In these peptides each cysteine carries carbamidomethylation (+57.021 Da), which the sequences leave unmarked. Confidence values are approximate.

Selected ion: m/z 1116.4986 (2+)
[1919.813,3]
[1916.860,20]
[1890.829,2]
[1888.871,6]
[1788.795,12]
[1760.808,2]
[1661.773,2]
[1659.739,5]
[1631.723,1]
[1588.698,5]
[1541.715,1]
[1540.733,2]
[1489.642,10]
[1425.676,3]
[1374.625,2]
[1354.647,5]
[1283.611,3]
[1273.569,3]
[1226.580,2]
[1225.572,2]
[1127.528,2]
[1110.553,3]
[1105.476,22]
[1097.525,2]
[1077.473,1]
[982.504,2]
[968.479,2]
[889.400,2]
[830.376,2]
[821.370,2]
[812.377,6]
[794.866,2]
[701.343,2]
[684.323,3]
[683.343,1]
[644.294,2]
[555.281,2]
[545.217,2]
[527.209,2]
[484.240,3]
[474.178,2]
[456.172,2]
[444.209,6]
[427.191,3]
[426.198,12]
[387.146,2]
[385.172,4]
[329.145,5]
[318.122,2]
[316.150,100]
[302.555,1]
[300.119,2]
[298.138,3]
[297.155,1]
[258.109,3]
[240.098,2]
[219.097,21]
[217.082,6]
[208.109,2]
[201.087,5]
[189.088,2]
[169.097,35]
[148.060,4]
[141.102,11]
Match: SETSSAEDAARPATDVAEQPAE - 99%
Modified residues: none
Formula: C89H142N26O41
Error: +0.0 ppm
Intensity explained: 85%
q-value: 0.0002
Protein match: Actin interacting protein 3-like C-terminal domain-containing protein (GEV33_006913, A0A8J6HJN3)
Taxon: Tenebrio molitor
Measured neutral mass: 2230.983 Da
Peak assignments: [(141.10, "int. PA-28"), (148.06, "y1"), (169.10, "int. PA"), (189.09, "a2"), (201.09, "y2-18"), (217.08, "b2"), (219.10, "y2"), (240.10, "int. EQ-18"), (258.11, "int. EQ"), (297.16, "int. QPA"), (298.14, "y3-18"), (300.12, "b3-18"), (316.15, "y3"), (329.15, "int. AEQ"), (385.17, "int. PATD"), (387.15, "b4-18"), (426.20, "y4-18"), (444.21, "y4"), (474.18, "b5-18"), (484.24, "int. PATDV"), (545.22, "b6-18"), (555.28, "int. PATDVA"), (644.29, "y6"), (794.87, "b16^2"), (821.37, "b17-18^2"), (830.38, "b17^2"), (1105.48, "b11"), (1127.53, "y11"), (1273.57, "b13"), (1283.61, "y12"), (1354.65, "y13"), (1374.63, "b14"), (1425.68, "y14"), (1489.64, "b15"), (1540.73, "y15"), (1588.70, "b16"), (1659.74, "b17"), (1788.80, "b18"), (1916.86, "b19")]

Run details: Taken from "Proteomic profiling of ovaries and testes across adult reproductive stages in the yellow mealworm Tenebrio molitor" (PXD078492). The sample analysed here came from Tenebrio molitor. Digested with trypsin. Instrument = Q Exactive HF; fragmentation = HCD.